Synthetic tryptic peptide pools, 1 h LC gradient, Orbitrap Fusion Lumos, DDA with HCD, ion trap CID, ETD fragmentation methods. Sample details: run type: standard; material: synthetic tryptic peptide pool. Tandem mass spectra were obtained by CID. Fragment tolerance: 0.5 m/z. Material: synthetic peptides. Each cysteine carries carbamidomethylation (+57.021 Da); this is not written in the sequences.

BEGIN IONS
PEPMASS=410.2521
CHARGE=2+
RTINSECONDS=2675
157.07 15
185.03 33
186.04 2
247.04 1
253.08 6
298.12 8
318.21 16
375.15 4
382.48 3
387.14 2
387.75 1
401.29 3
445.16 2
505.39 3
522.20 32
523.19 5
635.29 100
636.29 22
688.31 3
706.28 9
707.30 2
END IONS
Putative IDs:
1. LAIFKDL (0.99)
Modified residues: none | Error: -0.7 ppm | Intensity explained: 93% | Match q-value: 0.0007 | Order taken from the database: D6-L7
Peaks accounted for:
y2 247.04
y3 375.15
y4 522.20
y5 635.29
y5(2+) 318.21
y6 706.28
b2 185.03
b3 298.12
b4 445.16
a2 157.07
precursor-H2O(2+) 401.29
y4 iso1 523.19
y5 iso1 636.29
y6 iso1 707.30